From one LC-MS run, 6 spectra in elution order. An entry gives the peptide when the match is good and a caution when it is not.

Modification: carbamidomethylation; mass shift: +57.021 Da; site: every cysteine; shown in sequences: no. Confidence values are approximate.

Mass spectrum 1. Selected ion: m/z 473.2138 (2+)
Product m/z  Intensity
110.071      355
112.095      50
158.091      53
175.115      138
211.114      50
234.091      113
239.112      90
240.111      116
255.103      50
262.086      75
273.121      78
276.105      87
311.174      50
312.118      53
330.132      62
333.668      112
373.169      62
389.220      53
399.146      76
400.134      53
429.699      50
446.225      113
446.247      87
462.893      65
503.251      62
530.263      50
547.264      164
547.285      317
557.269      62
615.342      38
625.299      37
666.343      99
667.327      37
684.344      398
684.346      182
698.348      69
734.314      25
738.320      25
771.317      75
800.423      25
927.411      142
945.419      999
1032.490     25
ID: NM[Oxidation]HSANQK, 0.90
Protein's organism: Mus musculus
Explained peaks: 110.071 = Imm-H; 234.091 = a2; 262.086 = b2; 273.121 = SAN internal; 333.668 = y6-H2O^2; 389.220 = y3; 399.146 = b3; 530.263 = y5-NH3; 547.285 = y5; 684.344 = y6; 945.419 = p

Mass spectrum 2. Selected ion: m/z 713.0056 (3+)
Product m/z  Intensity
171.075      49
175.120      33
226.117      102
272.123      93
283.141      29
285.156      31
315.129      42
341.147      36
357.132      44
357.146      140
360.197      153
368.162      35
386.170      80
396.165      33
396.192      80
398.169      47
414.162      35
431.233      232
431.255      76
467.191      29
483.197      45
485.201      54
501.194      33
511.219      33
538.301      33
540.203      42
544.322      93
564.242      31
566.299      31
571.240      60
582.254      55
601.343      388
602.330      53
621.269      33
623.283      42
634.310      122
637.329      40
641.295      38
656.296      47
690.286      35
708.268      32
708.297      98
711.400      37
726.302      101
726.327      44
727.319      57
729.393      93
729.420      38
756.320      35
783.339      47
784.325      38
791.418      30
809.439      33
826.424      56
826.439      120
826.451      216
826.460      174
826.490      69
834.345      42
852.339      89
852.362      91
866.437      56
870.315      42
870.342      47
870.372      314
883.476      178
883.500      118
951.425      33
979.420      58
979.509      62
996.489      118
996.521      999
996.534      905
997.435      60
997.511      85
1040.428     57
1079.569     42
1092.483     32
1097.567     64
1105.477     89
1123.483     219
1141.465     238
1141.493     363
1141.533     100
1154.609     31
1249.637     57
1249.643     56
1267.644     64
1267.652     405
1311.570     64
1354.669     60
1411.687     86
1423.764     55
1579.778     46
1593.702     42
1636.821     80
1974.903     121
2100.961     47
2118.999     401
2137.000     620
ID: no peptide assigned

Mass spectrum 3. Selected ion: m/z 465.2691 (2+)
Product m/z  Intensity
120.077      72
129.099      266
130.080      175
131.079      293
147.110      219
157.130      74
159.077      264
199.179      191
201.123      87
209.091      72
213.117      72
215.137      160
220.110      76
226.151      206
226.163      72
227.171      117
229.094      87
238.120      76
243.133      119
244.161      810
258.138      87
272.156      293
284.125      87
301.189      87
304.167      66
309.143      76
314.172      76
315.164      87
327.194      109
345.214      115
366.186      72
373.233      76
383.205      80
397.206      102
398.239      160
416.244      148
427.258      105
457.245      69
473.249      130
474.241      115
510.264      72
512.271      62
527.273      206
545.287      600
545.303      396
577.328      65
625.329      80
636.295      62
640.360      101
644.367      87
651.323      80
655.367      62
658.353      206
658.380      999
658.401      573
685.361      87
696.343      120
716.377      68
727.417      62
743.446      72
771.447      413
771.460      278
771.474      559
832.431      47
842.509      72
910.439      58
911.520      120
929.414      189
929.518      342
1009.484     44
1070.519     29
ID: SAILEATPK, 0.99
Protein's organism: Mus musculus
Explained peaks: 131.079 = a2; 147.110 = y1; 159.077 = b2; 244.161 = y2; 272.156 = b3; 327.194 = y3-H2O; 345.214 = y3; 398.239 = y4-H2O; 416.244 = y4; 527.273 = y5-H2O; 545.287 = y5; 640.360 = y6-H2O; 658.380 = y6; 771.460 = y7; 842.509 = y8

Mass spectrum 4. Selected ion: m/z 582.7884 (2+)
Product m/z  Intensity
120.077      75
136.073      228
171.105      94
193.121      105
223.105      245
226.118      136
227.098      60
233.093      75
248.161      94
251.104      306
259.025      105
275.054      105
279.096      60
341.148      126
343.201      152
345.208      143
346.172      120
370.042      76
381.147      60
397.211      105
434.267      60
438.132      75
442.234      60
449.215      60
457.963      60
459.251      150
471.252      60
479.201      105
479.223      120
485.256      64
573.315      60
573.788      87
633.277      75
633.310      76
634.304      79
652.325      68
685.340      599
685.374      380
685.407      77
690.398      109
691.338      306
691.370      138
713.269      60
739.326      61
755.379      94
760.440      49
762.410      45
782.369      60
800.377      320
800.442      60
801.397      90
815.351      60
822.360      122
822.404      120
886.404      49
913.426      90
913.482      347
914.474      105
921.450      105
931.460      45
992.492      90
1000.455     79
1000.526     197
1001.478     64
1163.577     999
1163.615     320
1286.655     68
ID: no confident match

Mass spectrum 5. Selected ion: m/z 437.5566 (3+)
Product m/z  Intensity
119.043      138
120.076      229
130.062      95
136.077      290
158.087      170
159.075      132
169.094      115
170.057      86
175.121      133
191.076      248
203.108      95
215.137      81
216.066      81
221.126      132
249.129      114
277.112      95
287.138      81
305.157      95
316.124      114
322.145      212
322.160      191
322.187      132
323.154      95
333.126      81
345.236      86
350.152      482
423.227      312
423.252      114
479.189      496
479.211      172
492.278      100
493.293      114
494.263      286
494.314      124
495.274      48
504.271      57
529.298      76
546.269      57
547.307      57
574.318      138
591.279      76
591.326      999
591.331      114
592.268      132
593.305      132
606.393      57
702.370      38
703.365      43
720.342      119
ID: YWEIQPATFR, 0.99
Protein's organism: Mus musculus
Explained peaks: 136.077 = Imm-Y; 175.121 = y1; 305.157 = y2-NH3; 322.160 = a2; 322.187 = y2; 350.152 = b2; 479.189 = b3; 494.263 = y4; 591.326 = y5; 592.268 = b4; 702.370 = y6-NH3; 720.342 = b5

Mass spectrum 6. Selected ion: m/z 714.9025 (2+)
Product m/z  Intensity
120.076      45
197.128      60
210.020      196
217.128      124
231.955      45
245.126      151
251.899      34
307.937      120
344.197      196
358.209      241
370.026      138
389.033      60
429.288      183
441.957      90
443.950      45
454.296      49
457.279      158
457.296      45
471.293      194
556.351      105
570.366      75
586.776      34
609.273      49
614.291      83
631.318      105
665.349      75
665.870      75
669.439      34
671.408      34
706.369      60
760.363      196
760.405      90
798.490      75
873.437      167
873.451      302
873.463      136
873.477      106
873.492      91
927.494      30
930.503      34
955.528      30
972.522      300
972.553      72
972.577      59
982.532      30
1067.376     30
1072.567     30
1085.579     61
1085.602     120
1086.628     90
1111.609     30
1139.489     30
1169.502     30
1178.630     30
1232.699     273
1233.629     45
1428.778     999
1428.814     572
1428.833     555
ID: VPFLVLECPNLK, 0.99
Protein's organism: Mus musculus
Explained peaks: 197.128 = b2; 344.197 = b3; 429.288 = a4; 457.279 = b4; 471.293 = y4; 556.351 = b5; 570.366 = PFLVL internal; 614.291 = y5-NH3; 631.318 = y5; 669.439 = b6; 760.363 = y6; 798.490 = b7; 873.451 = y7; 972.522 = y8; 1085.602 = y9

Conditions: The sample analysed here came from Mus musculus. Recorded for this sample: strain: C57BL/6J; material: periodontal ligament, distal side (tension); treatment: orthodontic tooth movement (Ni-Ti coil spring, 25 gf); time: 14 days. Proteins were cut into peptides with trypsin. Note that the instrument was TripleTOF 5600.